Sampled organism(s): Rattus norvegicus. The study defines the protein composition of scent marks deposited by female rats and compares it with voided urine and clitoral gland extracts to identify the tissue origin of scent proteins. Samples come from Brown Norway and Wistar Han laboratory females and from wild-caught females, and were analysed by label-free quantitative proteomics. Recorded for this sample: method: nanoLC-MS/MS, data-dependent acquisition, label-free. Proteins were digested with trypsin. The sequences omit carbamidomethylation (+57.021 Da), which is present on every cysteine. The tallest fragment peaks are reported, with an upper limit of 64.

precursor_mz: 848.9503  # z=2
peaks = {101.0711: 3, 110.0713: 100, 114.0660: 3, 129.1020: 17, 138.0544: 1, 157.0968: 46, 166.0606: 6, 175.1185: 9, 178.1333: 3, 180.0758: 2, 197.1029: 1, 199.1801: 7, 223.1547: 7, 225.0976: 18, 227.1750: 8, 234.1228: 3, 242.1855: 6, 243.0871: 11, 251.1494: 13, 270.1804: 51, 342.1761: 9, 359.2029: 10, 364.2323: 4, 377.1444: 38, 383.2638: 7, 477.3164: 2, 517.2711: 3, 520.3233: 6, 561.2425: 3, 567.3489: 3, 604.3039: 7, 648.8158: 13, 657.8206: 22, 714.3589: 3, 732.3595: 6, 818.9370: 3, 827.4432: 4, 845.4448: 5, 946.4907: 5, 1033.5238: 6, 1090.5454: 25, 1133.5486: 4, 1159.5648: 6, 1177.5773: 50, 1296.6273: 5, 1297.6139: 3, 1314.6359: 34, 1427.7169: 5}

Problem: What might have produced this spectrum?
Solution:
#1 (+43.01)-LLIHSGSTLQSGTPSR - 90%

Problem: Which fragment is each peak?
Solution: 175.1185: y1, 359.2029: y3, 517.2711: y5, 604.3039: y6, 732.3595: y7, 845.4448: y8, 946.4907: y9, 1033.5238: y10, 1090.5454: y11, 1177.5773: y12, 1314.6359: y13, 657.8206: y13(2+), 1427.7169: y14, 714.3589: y14(2+), 157.0968: b1, 270.1804: b2, 383.2638: b3, 520.3233: b4, 342.1761: y3-17, 1159.5648: y12-18, 1296.6273: y13-18, 1297.6139: y13-17, 648.8158: y13-18(2+), 129.1020: a1, 242.1855: a2, 197.1029: int HS-28, 199.1801: int LI-28, 223.1547: int IH-28, 225.0976: int HS, 227.1750: int LI, 251.1494: int IH, 364.2323: int LIH, 101.0711: imm Q, 110.0713: imm H

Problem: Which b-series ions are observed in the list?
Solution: b1, b2, b3 and b4.

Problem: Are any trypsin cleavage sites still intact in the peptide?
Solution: No missed sites.